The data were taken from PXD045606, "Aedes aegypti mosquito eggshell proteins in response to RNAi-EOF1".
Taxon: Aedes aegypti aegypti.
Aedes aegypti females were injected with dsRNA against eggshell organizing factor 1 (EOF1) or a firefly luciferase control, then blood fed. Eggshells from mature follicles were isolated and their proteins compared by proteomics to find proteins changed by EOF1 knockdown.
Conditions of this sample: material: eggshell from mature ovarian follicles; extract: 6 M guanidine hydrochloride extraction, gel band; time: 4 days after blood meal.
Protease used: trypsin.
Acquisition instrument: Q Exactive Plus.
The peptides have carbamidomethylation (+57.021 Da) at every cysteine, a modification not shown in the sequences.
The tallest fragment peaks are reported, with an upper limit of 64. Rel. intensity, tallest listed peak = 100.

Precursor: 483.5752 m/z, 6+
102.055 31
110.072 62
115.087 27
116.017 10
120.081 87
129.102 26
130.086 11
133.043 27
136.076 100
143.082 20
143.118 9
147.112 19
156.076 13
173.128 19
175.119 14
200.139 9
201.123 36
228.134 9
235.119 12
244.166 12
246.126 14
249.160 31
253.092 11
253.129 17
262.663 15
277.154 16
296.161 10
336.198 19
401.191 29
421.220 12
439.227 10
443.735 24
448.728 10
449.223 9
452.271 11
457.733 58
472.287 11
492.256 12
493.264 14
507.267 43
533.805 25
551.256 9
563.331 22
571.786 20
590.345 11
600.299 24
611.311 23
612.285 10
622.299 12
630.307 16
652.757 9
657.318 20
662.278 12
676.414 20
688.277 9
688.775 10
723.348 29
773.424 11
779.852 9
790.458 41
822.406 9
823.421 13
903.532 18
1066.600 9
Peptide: HDARPHSLVEGNEDCLYLNLYRPK 99%
Monoisotopic mass: 2895.4086 Da; Precursor mass error: -0.4 ppm; Intensity explained: 61%; Precursor neutral mass: 2895.408 Da
What each peak is: Imm-E 102.055, Imm-H 110.072, y1-H2O 129.102, y1-NH3 130.086, Imm-C(cam) 133.043, Imm-Y 136.076, y1 147.112, int SL-CO 173.128, int LN-CO 200.139, int SL 201.123, int LN 228.134, int PH 235.119, y2 244.166, int LY-CO 249.160, b2 253.092, int LY 277.154, b7++ 401.191, b8-H2O++ 448.728, b8-NH3++ 449.223, y7++ 452.271, b8++ 457.733, b9++ 507.267, y8++ 533.805, y4 563.331, b10++ 571.786, y9++ 590.345, b11++ 600.299, b12++ 657.318, y5 676.414, y6-NH3 773.424, y6 790.458, y7 903.532, y8 1066.600